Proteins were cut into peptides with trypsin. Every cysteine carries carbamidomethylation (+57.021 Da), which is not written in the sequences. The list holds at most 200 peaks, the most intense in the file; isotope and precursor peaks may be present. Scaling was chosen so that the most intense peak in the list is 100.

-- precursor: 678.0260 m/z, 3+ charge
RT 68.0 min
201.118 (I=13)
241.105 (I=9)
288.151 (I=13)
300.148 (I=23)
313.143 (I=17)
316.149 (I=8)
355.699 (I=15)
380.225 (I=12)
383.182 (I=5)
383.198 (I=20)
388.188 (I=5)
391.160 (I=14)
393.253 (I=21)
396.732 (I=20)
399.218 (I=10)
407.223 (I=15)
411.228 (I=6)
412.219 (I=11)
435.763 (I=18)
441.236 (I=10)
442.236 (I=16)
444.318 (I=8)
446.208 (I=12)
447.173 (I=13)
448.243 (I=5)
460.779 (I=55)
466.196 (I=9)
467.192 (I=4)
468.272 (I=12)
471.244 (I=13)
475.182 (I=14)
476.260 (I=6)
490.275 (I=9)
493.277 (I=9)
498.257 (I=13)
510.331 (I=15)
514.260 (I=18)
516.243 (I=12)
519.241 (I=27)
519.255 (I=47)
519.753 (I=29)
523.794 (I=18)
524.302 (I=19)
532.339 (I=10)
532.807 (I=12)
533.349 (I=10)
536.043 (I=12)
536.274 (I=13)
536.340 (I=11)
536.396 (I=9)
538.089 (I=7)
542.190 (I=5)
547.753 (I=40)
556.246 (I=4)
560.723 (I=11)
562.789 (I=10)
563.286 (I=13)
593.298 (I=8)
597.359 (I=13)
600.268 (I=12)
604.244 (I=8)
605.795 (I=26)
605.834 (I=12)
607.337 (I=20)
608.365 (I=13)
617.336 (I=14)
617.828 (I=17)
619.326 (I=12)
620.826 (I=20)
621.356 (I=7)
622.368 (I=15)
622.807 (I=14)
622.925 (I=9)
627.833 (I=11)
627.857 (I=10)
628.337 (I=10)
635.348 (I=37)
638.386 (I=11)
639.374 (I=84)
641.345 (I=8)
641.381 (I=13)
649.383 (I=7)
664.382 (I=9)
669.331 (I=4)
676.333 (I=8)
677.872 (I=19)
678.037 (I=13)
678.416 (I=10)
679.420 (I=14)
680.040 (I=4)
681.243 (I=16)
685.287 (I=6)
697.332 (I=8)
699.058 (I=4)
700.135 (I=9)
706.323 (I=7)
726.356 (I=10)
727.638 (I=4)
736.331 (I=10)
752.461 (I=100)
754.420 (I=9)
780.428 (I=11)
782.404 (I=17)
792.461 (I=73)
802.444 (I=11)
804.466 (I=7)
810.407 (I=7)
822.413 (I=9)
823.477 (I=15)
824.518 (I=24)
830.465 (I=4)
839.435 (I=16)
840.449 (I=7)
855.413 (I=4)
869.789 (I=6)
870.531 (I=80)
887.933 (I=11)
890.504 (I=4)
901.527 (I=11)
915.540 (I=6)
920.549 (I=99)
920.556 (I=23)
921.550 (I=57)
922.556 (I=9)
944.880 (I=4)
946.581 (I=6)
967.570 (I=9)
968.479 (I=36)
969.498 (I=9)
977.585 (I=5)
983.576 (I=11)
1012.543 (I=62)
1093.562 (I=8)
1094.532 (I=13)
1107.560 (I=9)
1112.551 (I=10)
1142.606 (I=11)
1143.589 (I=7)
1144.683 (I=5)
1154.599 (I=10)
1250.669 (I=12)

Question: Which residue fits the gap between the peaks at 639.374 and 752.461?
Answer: They sit 113.087 apart, and that matches leucine or isoleucine (L/I) (residue mass 113.084).

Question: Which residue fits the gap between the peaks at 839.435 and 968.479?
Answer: With a residue mass of 129.043, glutamate (E) matches the gap of 129.044.

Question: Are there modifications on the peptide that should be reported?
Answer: No modification to report.

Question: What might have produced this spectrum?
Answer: IGIHDVFGESGPALELLHK 99%

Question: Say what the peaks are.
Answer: 380.225 is y3-NH3+; 460.779 is y8++; 493.277 is int. ELLH; 510.331 is y4+; 519.255 is b10-H2O++; 519.753 is b10-H2O++ 13C; 523.794 is y10-H2O++; 524.302 is y10-NH3++; 532.807 is y10++; 536.274 is b5+; 547.753 is b11-H2O++; 617.336 is b6-H2O+; 621.356 is y5-H2O+; 622.368 is y5-NH3+; 635.348 is b6+; 639.374 is y5+; 752.461 is y6+; 754.420 is a7+; 782.404 is b7+; 839.435 is b8+; 920.556 is y8+; 968.479 is b9+; 977.585 is y9+; 1094.532 is b11-H2O+; 1112.551 is b11+; 1250.669 is y12+

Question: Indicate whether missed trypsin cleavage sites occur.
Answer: Zero.